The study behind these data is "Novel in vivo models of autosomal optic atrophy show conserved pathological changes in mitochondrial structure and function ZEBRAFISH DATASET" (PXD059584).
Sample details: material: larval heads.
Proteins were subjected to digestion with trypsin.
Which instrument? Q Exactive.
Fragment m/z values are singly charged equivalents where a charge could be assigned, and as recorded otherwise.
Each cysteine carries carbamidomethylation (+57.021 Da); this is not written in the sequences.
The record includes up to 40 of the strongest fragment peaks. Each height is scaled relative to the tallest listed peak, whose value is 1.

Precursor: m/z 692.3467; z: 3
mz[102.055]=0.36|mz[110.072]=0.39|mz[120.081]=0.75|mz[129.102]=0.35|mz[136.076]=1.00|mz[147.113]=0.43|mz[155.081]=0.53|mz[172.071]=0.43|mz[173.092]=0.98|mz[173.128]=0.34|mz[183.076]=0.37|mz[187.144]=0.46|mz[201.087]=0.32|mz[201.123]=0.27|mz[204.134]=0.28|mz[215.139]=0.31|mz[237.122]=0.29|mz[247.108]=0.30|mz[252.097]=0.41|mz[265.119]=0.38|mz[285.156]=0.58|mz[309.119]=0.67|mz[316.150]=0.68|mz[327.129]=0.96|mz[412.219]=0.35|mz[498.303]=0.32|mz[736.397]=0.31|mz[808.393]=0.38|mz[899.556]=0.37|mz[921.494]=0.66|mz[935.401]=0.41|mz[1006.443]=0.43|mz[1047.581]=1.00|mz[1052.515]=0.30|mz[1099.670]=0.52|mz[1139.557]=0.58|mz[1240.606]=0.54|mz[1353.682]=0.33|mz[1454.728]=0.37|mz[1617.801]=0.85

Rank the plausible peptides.
EASGLYTLTSMLYM(ox)HLTK
ID confidence: 99%
Competing matches: none found

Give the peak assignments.
102.055 = a1; 110.072 = imm. H; 129.102 = y1-H2O; 136.076 = imm. Y; 147.113 = y1; 173.092 = a2; 183.076 = b2-H2O; 187.144 = int(TL-CO); 201.087 = b2; 215.139 = int(TL); 237.122 = int(YT-CO); 247.108 = int(YT-H2O); 265.119 = int(YT); 327.129 = b4-H2O; 498.303 = y4; 808.393 = y6; 1052.515 = y8; 1139.557 = y9; 1240.606 = y10; 1353.682 = y11; 1454.728 = y12; 1617.801 = y13

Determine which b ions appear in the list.
b2.

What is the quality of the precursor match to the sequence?
We calculate m/z 692.3444, so the error is +3.3 ppm.